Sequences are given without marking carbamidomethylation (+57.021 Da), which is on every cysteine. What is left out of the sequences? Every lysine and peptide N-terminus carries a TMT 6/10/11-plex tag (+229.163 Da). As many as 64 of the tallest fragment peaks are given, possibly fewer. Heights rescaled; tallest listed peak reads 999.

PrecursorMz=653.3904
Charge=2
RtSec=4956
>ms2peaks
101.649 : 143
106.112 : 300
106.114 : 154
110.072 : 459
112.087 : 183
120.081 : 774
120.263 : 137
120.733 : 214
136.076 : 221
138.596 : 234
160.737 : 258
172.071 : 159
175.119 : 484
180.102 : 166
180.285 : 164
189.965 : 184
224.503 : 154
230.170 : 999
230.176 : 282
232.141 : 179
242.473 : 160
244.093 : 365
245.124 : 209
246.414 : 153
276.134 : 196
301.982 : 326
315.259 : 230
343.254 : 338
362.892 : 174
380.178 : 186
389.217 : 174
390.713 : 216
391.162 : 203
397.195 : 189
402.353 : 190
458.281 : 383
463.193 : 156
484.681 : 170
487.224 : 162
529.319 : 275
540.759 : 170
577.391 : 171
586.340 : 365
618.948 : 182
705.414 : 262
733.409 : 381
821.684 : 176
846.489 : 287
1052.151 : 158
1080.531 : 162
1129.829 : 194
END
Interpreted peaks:
175.119 → y1 +R
343.254 → b1 +I
458.281 → b2 +D
586.340 → b3 +Q
733.409 → b4 +F
846.489 → b5 +L
245.124 → y2-NH3
315.259 → a1
705.414 → a4
389.217 → internal-QFL
391.162 → internal-DQF
112.087 → R-NH3 immonium
120.081 → F immonium
230.170 → whole tag
Best hit: IDQFLVVSR
Probability: 98%
Modifications: only the fixed ones | Calculated mass: 1304.7655 Da | Precursor mass error: +0.6 ppm | Explained intensity: 41% | Backbone bonds with an ion: 6 of 8 | Order taken from the database: V6-S8

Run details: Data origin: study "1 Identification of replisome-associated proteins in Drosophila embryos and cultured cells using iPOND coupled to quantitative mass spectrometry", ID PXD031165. Source species: Drosophila melanogaster. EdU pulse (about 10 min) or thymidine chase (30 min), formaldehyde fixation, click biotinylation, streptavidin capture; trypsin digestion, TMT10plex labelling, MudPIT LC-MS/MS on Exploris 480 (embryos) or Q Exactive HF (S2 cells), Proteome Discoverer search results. Sample details: material: whole embryos; time: 3-5 h after egg laying (post-MZT); extract: iPOND streptavidin pull-down of EdU-labelled nascent chromatin; multiplexed conditions: EdU pulse and thymidine chase replicates. Protein cleavage by trypsin. Method used for fragmentation: HCD.